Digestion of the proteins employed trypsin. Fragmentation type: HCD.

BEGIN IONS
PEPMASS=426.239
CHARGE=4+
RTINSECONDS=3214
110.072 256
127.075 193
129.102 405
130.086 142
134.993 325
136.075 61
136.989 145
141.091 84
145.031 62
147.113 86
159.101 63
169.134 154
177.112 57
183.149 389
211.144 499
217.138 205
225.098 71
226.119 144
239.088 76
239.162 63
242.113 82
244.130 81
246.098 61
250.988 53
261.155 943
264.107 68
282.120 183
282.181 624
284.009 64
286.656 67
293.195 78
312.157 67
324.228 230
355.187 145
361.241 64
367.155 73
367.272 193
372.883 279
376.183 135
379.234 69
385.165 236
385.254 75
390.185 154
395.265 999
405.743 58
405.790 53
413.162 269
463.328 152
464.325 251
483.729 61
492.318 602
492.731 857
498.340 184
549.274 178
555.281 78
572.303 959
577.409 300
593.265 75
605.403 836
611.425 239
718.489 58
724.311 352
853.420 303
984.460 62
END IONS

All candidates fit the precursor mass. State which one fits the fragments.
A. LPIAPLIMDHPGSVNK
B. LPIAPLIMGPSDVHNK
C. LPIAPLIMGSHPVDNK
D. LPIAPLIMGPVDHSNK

Final answer: C, LPIAPLIMGSHPVDNK. Compare the matched b and y ions: 12 for A, 12 for B, 16 for C and 12 for D.

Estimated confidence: confident, 98%
Marked peaks: H immonium = 110.072, y1-H2O = 129.102, y1-NH3 = 130.086, y1 = 147.113, a2 = 183.149, b2 = 211.144, internal SH = 225.098, y2-NH3 = 244.130, y2 = 261.155, internal GSH-H2O = 264.107, internal GSH = 282.120, internal PIA = 282.181, y5++ = 286.656, internal PVD = 312.157, b3 = 324.228, y6++ = 355.187, a4 = 367.272, y3 = 376.183, internal PIAP = 379.234, y7-NH3++ = 390.185, b4 = 395.265, internal MGSH = 413.162, a5 = 464.325, y9-H2O++ = 483.729, b5 = 492.318, y9++ = 492.731, y10++ = 549.274, y5-NH3 = 555.281, y5 = 572.303, a6 = 577.409, b6 = 605.403, b7 = 718.489, y8 = 853.420, y9 = 984.460